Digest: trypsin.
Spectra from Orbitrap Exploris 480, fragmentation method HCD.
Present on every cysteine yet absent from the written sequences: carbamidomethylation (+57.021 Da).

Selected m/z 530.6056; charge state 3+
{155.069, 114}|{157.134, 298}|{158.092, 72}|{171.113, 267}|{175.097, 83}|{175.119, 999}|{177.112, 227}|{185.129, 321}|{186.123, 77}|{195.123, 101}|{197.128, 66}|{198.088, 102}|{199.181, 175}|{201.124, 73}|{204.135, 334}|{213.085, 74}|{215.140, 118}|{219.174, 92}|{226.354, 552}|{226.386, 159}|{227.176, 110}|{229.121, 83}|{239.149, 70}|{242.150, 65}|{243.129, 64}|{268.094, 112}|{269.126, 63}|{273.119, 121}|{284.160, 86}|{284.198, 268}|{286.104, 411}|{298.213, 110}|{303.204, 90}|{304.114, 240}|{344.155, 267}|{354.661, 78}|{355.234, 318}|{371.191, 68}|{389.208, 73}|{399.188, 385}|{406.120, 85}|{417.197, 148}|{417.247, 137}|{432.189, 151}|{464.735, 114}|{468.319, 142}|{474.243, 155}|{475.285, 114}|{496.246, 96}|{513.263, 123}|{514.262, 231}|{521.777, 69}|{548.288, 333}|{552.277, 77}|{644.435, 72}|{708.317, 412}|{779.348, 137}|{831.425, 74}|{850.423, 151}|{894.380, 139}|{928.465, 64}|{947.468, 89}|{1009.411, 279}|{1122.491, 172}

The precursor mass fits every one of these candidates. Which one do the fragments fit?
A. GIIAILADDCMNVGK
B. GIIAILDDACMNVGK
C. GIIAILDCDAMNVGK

Answer: B, GIIAILDDACMNVGK. b and y ions matched to peaks: 12 for A, 14 for B and 11 for C.

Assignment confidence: 99%
Marked peaks: 171.11 (b2), 186.12 (y2-H2O), 204.14 (y2), 284.20 (b3), 298.21 (internal-IIA), 303.20 (y3), 354.66 (y6^2), 355.23 (b4), 406.12 (internal-CMN), 417.25 (y4), 468.32 (b5), 548.29 (y5), 708.32 (y6), 779.35 (y7), 894.38 (y8), 1009.41 (y9), 1122.49 (y10)